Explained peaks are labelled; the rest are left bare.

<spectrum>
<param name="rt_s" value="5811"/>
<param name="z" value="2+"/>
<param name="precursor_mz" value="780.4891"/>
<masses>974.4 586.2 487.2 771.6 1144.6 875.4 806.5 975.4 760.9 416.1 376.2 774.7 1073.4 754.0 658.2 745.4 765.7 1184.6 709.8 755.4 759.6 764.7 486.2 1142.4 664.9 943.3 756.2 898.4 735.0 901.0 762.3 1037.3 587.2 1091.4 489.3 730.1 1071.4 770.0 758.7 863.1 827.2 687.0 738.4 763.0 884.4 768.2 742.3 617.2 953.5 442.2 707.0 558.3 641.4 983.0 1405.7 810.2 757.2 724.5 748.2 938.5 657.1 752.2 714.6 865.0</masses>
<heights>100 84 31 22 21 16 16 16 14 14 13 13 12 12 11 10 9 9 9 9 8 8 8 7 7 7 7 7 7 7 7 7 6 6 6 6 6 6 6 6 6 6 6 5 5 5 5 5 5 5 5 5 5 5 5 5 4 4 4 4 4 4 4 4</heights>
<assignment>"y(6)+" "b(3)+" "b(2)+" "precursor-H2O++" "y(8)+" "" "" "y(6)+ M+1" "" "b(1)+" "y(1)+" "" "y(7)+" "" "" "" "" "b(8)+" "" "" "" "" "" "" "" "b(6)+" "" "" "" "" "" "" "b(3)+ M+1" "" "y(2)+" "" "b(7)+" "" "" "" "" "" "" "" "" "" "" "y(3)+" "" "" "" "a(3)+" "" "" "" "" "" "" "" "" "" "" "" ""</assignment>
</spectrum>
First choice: (tmt)-WAVPFIQIK(tmt) (99%)
Modifications: a TMT 6/10/11-plex tag on the N-terminus and a TMT 6/10/11-plex tag on K9
Elemental formula: C72[13C]8H124N14[15N]2O15
Matched intensity: 52%
Bonds covered: 6 of 8
Organism: Mus musculus

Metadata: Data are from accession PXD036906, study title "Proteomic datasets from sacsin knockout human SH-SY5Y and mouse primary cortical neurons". Source organism: Mus musculus. The enzyme used for digestion was trypsin. Dissociation method: CID. Low-resolution MS/MS; allow 0.5 m/z on fragment masses.